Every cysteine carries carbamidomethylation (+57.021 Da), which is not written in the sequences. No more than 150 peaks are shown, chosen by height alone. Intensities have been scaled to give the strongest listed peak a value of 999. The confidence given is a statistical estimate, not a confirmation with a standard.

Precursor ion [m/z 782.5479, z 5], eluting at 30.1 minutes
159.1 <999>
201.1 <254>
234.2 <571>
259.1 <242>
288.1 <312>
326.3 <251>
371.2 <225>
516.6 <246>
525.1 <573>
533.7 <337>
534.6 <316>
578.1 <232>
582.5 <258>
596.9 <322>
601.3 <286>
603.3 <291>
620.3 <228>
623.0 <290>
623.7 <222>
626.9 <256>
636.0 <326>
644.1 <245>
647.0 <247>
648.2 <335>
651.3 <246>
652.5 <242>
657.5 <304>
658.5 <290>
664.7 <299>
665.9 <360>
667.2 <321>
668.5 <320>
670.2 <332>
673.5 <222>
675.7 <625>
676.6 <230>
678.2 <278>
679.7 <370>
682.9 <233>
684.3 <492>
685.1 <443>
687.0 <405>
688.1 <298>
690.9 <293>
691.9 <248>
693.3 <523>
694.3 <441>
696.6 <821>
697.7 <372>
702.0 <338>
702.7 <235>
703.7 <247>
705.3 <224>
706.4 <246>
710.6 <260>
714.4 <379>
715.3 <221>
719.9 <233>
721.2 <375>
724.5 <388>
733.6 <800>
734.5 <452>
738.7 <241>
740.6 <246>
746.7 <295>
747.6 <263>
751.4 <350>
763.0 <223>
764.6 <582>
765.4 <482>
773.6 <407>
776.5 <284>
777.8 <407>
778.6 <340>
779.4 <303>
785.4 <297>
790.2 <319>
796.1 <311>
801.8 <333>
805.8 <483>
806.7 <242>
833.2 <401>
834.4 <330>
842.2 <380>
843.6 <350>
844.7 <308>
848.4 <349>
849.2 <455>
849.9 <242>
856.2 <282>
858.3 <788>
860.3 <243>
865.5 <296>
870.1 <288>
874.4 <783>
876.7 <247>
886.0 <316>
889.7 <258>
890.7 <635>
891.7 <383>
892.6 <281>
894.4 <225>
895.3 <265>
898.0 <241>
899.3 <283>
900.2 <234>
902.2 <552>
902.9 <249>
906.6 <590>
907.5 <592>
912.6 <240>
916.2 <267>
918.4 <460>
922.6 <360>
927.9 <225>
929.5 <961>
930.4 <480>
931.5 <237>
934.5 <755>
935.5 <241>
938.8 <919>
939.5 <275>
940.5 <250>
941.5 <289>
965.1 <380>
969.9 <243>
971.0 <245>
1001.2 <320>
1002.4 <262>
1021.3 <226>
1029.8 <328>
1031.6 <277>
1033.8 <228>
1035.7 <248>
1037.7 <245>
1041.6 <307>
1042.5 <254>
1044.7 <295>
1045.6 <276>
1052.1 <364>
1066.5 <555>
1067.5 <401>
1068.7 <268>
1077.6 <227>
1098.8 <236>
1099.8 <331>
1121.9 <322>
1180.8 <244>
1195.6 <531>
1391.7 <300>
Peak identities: 159.1: b2 | 929.5: y8 | 234.2: y2 | 1066.5: y9 | 1195.6: y10 | 930.4: y8 isotope | 1067.5: y9 isotope | 965.1: y17^2 | 714.4: y6 | 922.6: b17^2 | 288.1: b3 | 1391.7: y12 | 623.0: b12^2 | 601.3: y5 | 1033.8: y18^2 | 371.2: y3 | 715.3: y6 isotope
Top hit: SAEETGDARPETAM[+15.9949]DHEHMTAAYPVEHSQLETHSK
Match probability: 75%
Could also be: SAEETGDARPETAMDHEHM[+15.9949]TAAYPVEHSQLETHSK, 20%
Same sequence; the site is what is uncertain.
Organism: Mus musculus | Precursor neutral mass: 3907.703 Da

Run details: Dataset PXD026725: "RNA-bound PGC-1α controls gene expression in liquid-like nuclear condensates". Biological source: Mus musculus. Digested with trypsin. Low-resolution MS/MS; allow 0.5 m/z on fragment masses.